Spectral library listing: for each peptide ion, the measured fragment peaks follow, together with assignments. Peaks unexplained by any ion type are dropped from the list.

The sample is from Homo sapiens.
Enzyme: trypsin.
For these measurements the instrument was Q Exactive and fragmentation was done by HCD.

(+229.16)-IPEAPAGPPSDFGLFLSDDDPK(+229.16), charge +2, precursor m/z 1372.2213
120.081 | 3 [imm(F)];
227.103 | 4 [int PE];
230.171 | 49 [tag ion];
298.141 | 5 [int PEA];
315.260 | 21 [a_1];
343.255 | 32 [b_1];
376.277 | 10 [y_1];
397.173 | 3 [int PPSD];
473.330 | 100 [y_2];
523.251 | 3 [int PEAPAG];
541.358 | 2 [a_3];
569.350 | 15 [b_3];
588.365 | 6 [y_3];
612.392 | 3 [a_4];
640.390 | 13 [b_4];
703.381 | 4 [y_4];
808.473 | 3 [b_6];
865.503 | 6 [b_7];
905.437 | 5 [y_6];
939.981 | 5 [y_15²⁺];
1165.578 | 4 [y_8];
1482.749 | 3 [y_11]
Confidence in the match: 99%

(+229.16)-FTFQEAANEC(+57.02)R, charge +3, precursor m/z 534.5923
101.071 | 22 [imm(Q)];
102.056 | 24 [imm(E)];
120.081 | 93 [imm(F)];
175.119 | 21 [y_1];
230.171 | 100 [tag ion];
318.124 | 11 [y_2-NH3];
335.150 | 16 [y_2];
377.238 | 20 [b_1];
460.280 | 12 [b_2-H2O];
478.288 | 64 [b_2];
578.236 | 17 [y_4];
597.359 | 16 [a_3];
625.357 | 36 [b_3];
649.273 | 31 [y_5];
720.312 | 25 [y_6];
753.416 | 19 [b_4];
849.359 | 16 [y_7]
Confidence in the match: 99%

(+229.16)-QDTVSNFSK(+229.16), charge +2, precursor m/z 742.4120
230.171 | 100 [tag ion];
330.233 | 8 [a_1];
358.229 | 16 [b_1];
376.277 | 35 [y_1];
463.308 | 11 [y_2];
473.255 | 26 [b_2];
574.306 | 14 [b_3];
610.375 | 6 [y_3];
673.373 | 12 [b_4];
724.411 | 6 [y_4];
733.896 | 13 [precursor-NH3²⁺];
811.454 | 20 [y_5];
874.438 | 8 [b_6];
1011.573 | 11 [y_7];
1021.508 | 7 [b_7];
1126.584 | 13 [y_8]
Confidence in the match: 99%

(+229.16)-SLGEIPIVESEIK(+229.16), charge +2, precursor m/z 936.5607
183.149 | 7 [int IP-CO];
211.145 | 8 [int IP];
230.171 | 78 [tag ion];
289.207 | 7 [a_1];
317.203 | 19 [b_1];
376.277 | 52 [y_1];
402.294 | 6 [a_2];
430.287 | 11 [b_2];
487.310 | 12 [b_3];
489.363 | 20 [y_2];
588.358 | 21 [a_4];
616.353 | 100 [b_4];
701.443 | 16 [a_5];
705.438 | 17 [y_4];
729.436 | 63 [b_5];
834.479 | 15 [y_5];
939.573 | 10 [b_7];
1143.687 | 57 [y_8]
Confidence in the match: 99%

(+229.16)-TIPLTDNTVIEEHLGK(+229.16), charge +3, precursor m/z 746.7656
102.055 | 12 [imm(E)];
110.072 | 60 [imm(H)];
230.171 | 83 [tag ion];
331.218 | 20 [b_1];
376.276 | 100 [y_1];
433.298 | 67 [y_2];
444.304 | 46 [b_2];
546.383 | 65 [y_3];
654.442 | 25 [b_4];
683.442 | 24 [y_4];
755.489 | 11 [b_5];
812.487 | 14 [y_5];
870.518 | 21 [b_6];
941.528 | 18 [y_6];
1054.609 | 15 [y_7];
1085.613 | 11 [b_8];
1184.671 | 10 [b_9]
Confidence in the match: 99%

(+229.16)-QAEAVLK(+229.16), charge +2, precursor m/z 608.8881
230.171 | 100 [tag ion];
330.236 | 21 [y_4²⁺];
358.229 | 33 [b_1];
376.276 | 41 [y_1];
429.268 | 15 [b_2];
489.361 | 28 [y_2];
530.315 | 6 [a_3];
558.309 | 27 [b_3];
588.428 | 12 [y_3];
629.346 | 33 [b_4];
659.471 | 17 [y_4];
700.418 | 6 [a_5];
728.414 | 29 [b_5];
788.507 | 9 [y_5];
841.501 | 13 [b_6];
859.542 | 24 [y_6]
Confidence in the match: 99%